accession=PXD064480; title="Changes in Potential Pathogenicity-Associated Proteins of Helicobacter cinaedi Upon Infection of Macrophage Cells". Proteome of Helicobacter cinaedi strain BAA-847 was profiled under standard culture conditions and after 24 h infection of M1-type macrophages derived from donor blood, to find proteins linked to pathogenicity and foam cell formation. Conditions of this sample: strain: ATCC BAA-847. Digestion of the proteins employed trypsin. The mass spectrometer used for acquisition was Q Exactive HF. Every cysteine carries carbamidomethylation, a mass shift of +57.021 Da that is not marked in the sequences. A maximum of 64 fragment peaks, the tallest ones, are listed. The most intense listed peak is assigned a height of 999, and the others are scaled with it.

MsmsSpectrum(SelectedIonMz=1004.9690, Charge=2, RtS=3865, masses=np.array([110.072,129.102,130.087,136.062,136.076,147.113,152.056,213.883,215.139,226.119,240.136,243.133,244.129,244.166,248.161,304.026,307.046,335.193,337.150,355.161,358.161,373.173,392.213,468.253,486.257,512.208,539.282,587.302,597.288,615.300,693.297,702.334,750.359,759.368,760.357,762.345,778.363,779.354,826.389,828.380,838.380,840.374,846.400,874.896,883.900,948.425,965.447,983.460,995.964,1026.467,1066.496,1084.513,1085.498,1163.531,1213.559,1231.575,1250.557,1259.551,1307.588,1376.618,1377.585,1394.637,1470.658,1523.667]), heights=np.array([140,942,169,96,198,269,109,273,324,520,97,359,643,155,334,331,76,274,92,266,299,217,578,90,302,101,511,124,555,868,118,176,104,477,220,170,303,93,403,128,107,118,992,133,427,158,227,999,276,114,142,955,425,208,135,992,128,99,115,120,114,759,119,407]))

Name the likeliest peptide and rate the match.
1. LEDKEYFTHSGYFGSTK, 99%

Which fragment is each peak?
147.113  y1
248.161  y2
335.193  y3
392.213  y4
539.282  y5
759.368  y7
846.400  y8
983.460  y9
1084.513  y10
1231.575  y11
1394.637  y12
1523.667  y13
762.345  y13^2
826.389  y14^2
883.900  y15^2
948.425  y16^2
243.133  b2
358.161  b3
486.257  b4
615.300  b5
778.363  b6
1026.467  b8
1163.531  b9
1250.557  b10
1307.588  b11
1470.658  b12
129.102  y1-H2O
130.087  y1-NH3
828.380  y8-H2O
965.447  y9-H2O
1066.496  y10-H2O
1213.559  y11-H2O
1376.618  y12-H2O
874.896  y15-H2O^2
597.288  b5-H2O
760.357  b6-H2O
215.139  a2
587.302  a5
995.964  prec-H2O^2
244.129  int. DK
355.161  int. EDK-H2O
373.173  int. EDK
110.072  immonium H
136.076  immonium Y

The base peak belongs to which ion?
m/z 983.460: y9, the last 9 residues (HSGYFGSTK), charge 1+.

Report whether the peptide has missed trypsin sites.
The sequence shows 1: after K4.

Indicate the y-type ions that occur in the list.
y1, y2, y3, y4, y5, y7, y8, y9, y10, y11, y12, y13, y14, y15 and y16.

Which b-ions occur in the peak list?
b2, b3, b4, b5, b6, b8, b9, b10, b11 and b12.